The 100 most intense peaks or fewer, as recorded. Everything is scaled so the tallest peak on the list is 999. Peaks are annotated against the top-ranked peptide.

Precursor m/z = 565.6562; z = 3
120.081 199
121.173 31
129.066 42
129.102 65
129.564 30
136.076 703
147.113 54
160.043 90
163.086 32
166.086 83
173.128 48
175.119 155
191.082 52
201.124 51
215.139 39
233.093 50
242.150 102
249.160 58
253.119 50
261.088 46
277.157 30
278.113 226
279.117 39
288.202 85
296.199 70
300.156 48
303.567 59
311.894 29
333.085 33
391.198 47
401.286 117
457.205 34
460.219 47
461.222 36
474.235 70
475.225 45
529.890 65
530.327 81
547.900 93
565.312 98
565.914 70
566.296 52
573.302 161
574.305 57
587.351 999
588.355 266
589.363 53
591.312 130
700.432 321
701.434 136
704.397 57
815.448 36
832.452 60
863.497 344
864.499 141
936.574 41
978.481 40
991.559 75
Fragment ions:
* 175.119 = y1+
* 288.202 = y2+
* 401.286 = y3+
* 530.327 = y4+
* 587.351 = y5+
* 700.432 = y6+
* 863.497 = y7+
* 991.559 = y8+
* 278.113 = b2+
* 391.198 = b3+
* 591.312 = b5+
* 704.397 = b6+
* 832.452 = b7+
* 261.088 = b2-NH3+
* 474.235 = b4-H2O+
* 573.302 = b5-H2O+
* 173.128 = TV-CO internal
* 201.124 = TV internal
* 215.139 = IT internal
* 242.150 = IQ internal
* 249.160 = YI-CO internal
* 277.157 = YI internal
* 300.156 = IGE internal
* 136.076 = Y immonium
* 279.117 = b2+ 13C
* 574.305 = b5-H2O+ 13C
* 588.355 = y5+ 13C
* 589.363 = y5+ 13C2
* 701.434 = y6+ 13C
* 864.499 = y7+ 13C
Candidate sequences:
1) YNITVIQYIGELLR - 99%
Formula: C79H127N19O22
Mass error: +3.8 ppm
Share of listed intensity explained: 74%
Observed mass: 1693.947 Da
Residues the ladder does not order: Y1-N2, T4-V5

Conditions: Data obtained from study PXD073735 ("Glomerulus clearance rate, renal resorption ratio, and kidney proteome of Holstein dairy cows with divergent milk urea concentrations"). Sample: Bos taurus. Experimental condition: strain: German Holstein; material: kidney cortex and medulla; medium: total mixed ration, 15% crude protein. Protein cleavage by trypsin. Run on Q Exactive HF.